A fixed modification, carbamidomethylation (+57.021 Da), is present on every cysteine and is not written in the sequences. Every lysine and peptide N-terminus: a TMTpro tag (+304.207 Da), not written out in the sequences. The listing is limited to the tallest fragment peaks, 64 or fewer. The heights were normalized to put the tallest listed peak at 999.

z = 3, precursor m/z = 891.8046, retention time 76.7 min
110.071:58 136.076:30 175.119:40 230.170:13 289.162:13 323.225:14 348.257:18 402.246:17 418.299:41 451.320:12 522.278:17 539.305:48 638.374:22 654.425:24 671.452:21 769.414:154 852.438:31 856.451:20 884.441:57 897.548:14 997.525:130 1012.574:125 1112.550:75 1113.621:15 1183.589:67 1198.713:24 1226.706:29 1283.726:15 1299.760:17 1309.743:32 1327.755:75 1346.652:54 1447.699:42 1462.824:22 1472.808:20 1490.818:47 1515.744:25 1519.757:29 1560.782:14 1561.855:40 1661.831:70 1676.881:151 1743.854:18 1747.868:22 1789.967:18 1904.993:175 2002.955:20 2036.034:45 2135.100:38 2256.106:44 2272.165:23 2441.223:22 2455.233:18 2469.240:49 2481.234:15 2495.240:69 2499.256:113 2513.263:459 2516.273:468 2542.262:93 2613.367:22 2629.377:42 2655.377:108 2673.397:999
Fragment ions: 175.119 is y(1) +R; 289.162 is y(2) +N; 402.246 is y(3) +L; 539.305 is y(4) +H; 638.374 is y(5) +V; 769.414 is y(6) +M; 884.441 is y(7) +D; 997.525 is y(8) +L; 1112.550 is y(9) +D; 1183.589 is y(10) +A; 1346.652 is y(11) +Y; 1447.699 is y(12) +T; 1560.782 is y(13) +L; 1661.831 is y(14) +T; 2002.955 is y(17) +PED; 2256.106 is y(19) +PR; 418.299 is b(1) +L; 671.452 is b(3) +PR; 897.548 is b(5) +PE; 1012.574 is b(6) +D; 1113.621 is b(7) +T; 1226.706 is b(8) +L; 1327.755 is b(9) +T; 1490.818 is b(10) +Y; 1561.855 is b(11) +A; 1676.881 is b(12) +D; 1789.967 is b(13) +L; 1904.993 is b(14) +D; 2036.034 is b(15) +M; 2135.100 is b(16) +V; 2272.165 is b(17) +H; 522.278 is y(4)-NH3; 654.425 is b(3)-NH3; 1309.743 is b(9)-H2O; 1472.808 is b(10)-H2O; 1198.713 is a(8); 1299.760 is a(9); 1462.824 is a(10); 2673.397 is precursor; 110.071 is Imm-H; 136.076 is Imm-Y
Match: LPRPEDTLTYADLDMVHLNR - high
Mods: only the fixed ones
Precursor error: +0.1 ppm
Explained intensity: 64%
Bonds covered: 17 of 19
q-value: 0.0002
Measured neutral mass: 2672.392 Da
Order not fixed by the main ion series: P2-R3, P4-E5

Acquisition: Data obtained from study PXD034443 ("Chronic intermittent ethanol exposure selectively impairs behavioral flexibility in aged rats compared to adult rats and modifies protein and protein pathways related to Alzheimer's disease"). Source species: Rattus norvegicus. Digestion: trypsin. The peptides were measured on Q Exactive HF.